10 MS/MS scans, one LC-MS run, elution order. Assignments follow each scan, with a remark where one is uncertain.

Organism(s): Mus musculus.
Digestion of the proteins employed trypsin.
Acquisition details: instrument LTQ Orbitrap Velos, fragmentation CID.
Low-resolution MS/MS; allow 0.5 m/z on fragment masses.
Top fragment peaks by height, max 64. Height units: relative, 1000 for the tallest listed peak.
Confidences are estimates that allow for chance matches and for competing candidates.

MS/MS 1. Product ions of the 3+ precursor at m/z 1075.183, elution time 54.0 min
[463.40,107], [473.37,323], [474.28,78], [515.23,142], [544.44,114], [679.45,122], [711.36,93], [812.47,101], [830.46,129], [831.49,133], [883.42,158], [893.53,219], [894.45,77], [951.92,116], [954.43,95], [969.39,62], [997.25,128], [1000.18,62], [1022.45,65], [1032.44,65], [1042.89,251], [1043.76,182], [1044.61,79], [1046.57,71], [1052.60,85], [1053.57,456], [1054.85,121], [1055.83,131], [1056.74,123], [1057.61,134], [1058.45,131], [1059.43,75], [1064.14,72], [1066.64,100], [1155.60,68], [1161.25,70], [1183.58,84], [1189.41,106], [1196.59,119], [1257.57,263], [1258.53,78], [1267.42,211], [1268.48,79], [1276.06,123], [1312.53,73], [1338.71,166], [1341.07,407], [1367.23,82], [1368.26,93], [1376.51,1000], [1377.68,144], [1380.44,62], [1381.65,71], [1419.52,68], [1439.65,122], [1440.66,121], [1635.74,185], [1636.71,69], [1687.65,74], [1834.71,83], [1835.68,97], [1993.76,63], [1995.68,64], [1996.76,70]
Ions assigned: 473.37 y2, 544.44 y3, 1189.41 y9, 830.46 b5, 1046.57 b7, 1419.52 b10, 1834.71 b15, 1276.06 b22++, 1341.07 b23++, 1376.51 b24++, 812.47 b5-H2O, 1367.23 b24-H2O++, 474.28 y2 13C, 1835.68 b15 13C
Proposed peptide: (tmt)-NPYLLSEEEDGDGDASIENSDAEAPK(tmt) - 90%

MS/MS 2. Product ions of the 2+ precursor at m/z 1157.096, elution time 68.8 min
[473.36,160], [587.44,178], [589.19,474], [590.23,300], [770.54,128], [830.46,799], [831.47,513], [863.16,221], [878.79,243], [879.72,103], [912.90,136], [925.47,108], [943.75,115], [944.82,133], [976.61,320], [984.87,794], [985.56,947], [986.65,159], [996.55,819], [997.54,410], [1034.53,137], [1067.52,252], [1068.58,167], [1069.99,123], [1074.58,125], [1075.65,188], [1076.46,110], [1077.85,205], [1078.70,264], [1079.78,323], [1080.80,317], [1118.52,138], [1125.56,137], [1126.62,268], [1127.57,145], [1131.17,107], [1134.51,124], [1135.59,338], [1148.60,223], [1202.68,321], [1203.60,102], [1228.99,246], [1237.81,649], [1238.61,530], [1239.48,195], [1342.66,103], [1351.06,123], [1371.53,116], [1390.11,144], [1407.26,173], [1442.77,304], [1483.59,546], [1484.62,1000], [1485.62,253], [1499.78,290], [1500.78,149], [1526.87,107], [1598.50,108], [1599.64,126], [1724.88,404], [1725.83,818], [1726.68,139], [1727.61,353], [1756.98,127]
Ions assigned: 589.19 y3, 1076.46 y8, 1239.48 y9, 1483.59 y11, 1726.68 y14, 587.44 b1, 830.46 b4, 1074.58 b6, 1724.88 b12, 1069.99 b14++, 925.47 b5-H2O, 831.47 b4 13C
Proposed peptide: (tmt)-K(tmt)GADIMYTGTLDC(nem)WR - 99%

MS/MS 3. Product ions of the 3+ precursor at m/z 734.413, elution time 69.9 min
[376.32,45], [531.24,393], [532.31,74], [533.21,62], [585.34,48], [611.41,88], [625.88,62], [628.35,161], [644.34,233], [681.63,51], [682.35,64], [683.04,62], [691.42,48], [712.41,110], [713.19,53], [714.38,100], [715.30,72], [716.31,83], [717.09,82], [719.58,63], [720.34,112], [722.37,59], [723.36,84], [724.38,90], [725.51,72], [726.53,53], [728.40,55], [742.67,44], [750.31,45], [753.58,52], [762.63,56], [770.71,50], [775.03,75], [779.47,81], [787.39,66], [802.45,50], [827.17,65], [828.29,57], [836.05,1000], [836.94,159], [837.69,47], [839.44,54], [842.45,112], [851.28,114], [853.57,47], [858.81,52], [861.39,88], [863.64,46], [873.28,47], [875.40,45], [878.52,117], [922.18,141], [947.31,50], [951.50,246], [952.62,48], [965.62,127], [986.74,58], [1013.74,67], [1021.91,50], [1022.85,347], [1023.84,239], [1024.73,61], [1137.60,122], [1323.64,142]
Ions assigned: 628.35 y5, 878.52 y7, 625.88 y9++, 682.35 y10++, 779.47 y12++, 836.05 y13++, 922.18 y15++, 531.24 b3, 644.34 b4, 951.50 b7, 1137.60 b8, 1323.64 b9, 787.39 b11++, 965.62 b14++, 611.41 y5-NH3, 861.39 y7-NH3, 723.36 b5-H2O or y6-H2O, 724.38 y6-NH3 or b5-NH3, 532.31 b3 13C, 952.62 b7 13C
Proposed peptide: (tmt)-EGDLPPLWWHIVTRPR - 99%

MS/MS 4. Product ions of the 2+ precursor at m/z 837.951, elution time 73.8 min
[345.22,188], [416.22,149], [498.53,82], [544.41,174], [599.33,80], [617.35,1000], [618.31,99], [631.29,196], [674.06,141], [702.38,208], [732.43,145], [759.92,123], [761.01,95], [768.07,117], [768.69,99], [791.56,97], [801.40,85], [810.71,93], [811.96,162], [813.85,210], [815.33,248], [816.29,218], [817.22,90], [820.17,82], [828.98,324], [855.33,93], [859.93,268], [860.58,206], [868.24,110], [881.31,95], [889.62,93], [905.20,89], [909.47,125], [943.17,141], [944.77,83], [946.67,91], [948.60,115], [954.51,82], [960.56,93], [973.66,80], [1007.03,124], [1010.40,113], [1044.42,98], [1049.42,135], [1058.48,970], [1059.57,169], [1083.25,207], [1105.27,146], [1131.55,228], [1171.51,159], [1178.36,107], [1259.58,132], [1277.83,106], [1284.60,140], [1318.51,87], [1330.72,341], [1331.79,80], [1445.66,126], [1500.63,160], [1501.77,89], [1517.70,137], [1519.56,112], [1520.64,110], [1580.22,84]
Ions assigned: 617.35 y5, 732.43 y6, 860.58 y7, 973.66 y8, 1044.42 y9, 1131.55 y10, 1259.58 y11, 1330.72 y12, 345.22 b1, 416.22 b2, 544.41 b3, 631.29 b4, 702.38 b5, 815.33 b6, 1058.48 b8, 1171.51 b9, 1284.60 b10, 1500.63 b12, 599.33 y5-H2O, 828.98 p-H2O++, 618.31 y5 13C, 1059.57 b8 13C, 1331.79 y12 13C, 1501.77 b12 13C
Proposed peptide: (tmt)-DAQSAIQDLLSER - 99%

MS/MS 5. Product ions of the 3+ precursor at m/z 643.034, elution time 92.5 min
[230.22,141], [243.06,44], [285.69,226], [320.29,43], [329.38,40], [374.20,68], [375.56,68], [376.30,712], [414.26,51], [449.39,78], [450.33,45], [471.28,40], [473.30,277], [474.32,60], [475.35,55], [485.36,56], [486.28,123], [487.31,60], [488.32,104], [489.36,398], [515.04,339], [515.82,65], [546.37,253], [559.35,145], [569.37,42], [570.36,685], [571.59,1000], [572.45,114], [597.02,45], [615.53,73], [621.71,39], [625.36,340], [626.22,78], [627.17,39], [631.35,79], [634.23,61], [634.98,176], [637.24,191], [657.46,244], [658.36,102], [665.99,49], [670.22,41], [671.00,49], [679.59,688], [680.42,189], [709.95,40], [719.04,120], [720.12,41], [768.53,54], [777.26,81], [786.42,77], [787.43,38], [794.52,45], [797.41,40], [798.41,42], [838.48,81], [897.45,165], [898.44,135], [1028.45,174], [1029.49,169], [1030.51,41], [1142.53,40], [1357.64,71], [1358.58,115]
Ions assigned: 376.30 y1, 473.30 y2, 570.36 y3, 285.69 y3++, 657.46 y4, 329.38 y4++, 786.42 y5, 471.28 b2, 798.41 b4, 897.45 b5, 1028.45 b6, 515.04 b6++, 571.59 b7++, 1357.64 b9, 679.59 b9++, 719.04 b10-H2O++, 637.24 p-H2O+++, 474.32 y2 13C, 658.36 y4 13C, 787.43 y5 13C
Proposed peptide: (tmt)-QIC(nem)VVMLESPPK(tmt) - 99%

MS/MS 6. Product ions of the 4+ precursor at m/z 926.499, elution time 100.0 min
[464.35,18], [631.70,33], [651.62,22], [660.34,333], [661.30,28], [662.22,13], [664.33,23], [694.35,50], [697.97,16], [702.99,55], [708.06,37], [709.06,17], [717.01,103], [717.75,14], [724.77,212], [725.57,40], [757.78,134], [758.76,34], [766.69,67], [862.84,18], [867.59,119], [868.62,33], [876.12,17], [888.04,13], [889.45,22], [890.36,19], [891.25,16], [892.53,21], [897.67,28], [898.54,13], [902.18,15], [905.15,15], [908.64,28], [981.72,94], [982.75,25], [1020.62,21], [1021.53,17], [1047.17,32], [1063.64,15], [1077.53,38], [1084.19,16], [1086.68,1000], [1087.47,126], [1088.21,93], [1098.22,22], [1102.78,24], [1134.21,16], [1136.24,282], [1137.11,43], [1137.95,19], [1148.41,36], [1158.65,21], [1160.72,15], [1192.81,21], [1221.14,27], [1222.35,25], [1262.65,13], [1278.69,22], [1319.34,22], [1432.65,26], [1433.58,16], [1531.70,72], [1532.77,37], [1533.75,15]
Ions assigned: 897.67 y5, 867.59 y13++, 981.72 y15++, 1086.68 y17++, 724.77 y17+++, 1136.24 y18++, 757.78 y18+++, 1192.81 y19++, 1221.14 y20++, 664.33 b4, 892.53 b5, 1020.62 b6, 1148.41 b7, 660.34 b9++, 1432.65 b10, 717.01 b10++, 1531.70 b11, 898.54 y5 13C, 1021.53 b6 13C, 1433.58 b10 13C, 1532.77 b11 13C
Proposed peptide: (tmt)-YASIC(nem)QQNGIVPIVEPEILPDGDHDLK(tmt)R - 90%

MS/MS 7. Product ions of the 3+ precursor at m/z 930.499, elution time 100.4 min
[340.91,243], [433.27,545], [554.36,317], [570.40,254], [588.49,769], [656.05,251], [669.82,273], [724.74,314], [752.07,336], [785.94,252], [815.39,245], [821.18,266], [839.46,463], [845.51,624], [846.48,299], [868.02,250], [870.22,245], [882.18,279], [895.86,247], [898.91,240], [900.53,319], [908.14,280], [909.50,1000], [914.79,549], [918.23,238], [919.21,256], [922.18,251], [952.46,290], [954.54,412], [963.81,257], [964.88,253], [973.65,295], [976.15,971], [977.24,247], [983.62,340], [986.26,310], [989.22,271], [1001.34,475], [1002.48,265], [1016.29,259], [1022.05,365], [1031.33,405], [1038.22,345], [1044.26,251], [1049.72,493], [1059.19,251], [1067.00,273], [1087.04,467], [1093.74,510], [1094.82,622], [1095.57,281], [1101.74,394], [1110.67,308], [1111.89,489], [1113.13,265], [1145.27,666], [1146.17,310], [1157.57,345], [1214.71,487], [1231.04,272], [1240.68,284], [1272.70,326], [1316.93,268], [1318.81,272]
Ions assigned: 433.27 y2, 570.40 y3, 1001.34 y7, 976.15 y15++, 554.36 b4, 839.46 b7, 952.46 b8, 983.62 y7-H2O, 1101.74 b19-H2O++, 845.51 y5 or b14++, 1110.67 b10 or b19++, 1002.48 y7 13C
Proposed peptide: (tmt)-GPAVGIDLGTTYSC(nem)VGVFQHGK(tmt) - 90%

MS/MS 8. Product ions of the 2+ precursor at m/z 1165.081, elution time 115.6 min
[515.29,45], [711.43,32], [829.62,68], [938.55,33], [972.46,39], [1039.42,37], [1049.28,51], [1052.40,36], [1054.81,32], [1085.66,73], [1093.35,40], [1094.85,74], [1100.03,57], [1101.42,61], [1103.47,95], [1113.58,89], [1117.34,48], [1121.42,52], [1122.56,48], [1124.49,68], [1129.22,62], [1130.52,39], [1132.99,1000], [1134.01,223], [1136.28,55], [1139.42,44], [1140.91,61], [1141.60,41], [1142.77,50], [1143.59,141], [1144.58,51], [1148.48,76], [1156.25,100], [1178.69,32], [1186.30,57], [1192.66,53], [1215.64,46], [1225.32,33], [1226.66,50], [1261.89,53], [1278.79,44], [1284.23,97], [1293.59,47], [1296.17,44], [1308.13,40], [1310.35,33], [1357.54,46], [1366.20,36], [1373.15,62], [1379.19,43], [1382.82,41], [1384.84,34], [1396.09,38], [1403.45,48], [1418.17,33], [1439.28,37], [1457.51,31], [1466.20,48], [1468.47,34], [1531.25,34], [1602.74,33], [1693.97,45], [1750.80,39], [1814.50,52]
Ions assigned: 711.43 y4, 972.46 y7, 1103.47 y8, 515.29 b3, 1113.58 b7, 1226.66 b8, 1357.54 b9, 1156.25 p-H2O++
Proposed peptide: (tmt)-VADEC(nem)IQIMGGM(ox)GFMK(tmt) - 55%; or (tmt)-VADEC(nem)IQIMGGMGFM(ox)K(tmt) - 30%
The doubt is over which residue is modified.

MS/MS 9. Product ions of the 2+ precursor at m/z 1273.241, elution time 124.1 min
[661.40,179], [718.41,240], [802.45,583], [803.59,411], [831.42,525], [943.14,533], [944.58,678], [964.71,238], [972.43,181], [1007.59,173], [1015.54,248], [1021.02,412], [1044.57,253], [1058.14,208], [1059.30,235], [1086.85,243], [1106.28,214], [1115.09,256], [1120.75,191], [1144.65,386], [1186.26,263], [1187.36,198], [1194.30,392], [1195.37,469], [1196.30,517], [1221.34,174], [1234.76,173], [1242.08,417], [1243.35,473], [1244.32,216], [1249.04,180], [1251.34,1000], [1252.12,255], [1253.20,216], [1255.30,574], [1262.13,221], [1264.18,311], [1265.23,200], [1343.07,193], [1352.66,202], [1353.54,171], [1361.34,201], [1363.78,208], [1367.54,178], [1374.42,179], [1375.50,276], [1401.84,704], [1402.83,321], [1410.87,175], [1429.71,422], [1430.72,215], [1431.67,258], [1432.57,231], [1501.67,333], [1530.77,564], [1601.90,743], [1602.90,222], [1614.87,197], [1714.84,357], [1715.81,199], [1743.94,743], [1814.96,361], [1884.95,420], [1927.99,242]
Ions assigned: 802.45 y7, 1044.57 y9, 1401.84 y10, 1530.77 y11, 1601.90 y12, 1714.84 y13, 1884.95 y15, 943.14 y15++, 1007.59 y16++, 1058.14 y17++, 1086.85 y18++, 1115.09 y19++, 661.40 b5, 718.41 b6, 831.42 b7, 944.58 b8, 1015.54 b9, 1144.65 b10, 1501.67 b11, 1614.87 b12, 1743.94 b13, 1814.96 b14, 1927.99 b15, 964.71 b15++, 1021.02 b16++, 1186.26 b19++, 1106.28 y19-H2O++, 1264.18 p-H2O++, 1402.83 y10 13C, 1602.90 y12 13C, 1715.81 y13 13C
Proposed peptide: (tmt)-SGGTEGLLAEK(tmt)LEALITQTR - 99%

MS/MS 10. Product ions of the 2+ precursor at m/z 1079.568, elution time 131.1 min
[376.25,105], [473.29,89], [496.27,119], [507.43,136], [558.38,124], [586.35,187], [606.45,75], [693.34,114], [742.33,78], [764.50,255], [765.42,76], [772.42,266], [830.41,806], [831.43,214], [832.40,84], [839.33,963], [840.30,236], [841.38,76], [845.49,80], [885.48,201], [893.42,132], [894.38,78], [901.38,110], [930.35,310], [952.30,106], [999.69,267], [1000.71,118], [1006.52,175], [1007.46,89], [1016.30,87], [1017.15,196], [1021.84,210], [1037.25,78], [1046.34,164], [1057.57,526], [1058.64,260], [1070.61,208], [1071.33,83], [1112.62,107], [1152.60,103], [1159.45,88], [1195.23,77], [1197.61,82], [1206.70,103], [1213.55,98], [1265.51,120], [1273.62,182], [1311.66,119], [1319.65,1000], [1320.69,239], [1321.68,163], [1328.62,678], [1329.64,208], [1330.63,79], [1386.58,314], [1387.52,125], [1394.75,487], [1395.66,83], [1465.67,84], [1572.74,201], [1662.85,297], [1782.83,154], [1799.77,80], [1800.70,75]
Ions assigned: 830.41 y7, 1046.34 y9, 1159.45 y10, 1273.62 y11, 1386.58 y12, 1572.74 y13, 1799.77 y15, 473.29 b2, 586.35 b3, 772.42 b4, 885.48 b5, 1112.62 b7, 1213.55 b8, 1328.62 b9, 1782.83 y15-NH3, 1311.66 b9-NH3, 558.38 a3, 1070.61 p-H2O++, 831.43 y7 13C, 1329.64 b9 13C, 1387.52 y12 13C, 1800.70 y15 13C
Proposed peptide: (tmt)-ENLWLNLTDGSILC(nem)GR - 99%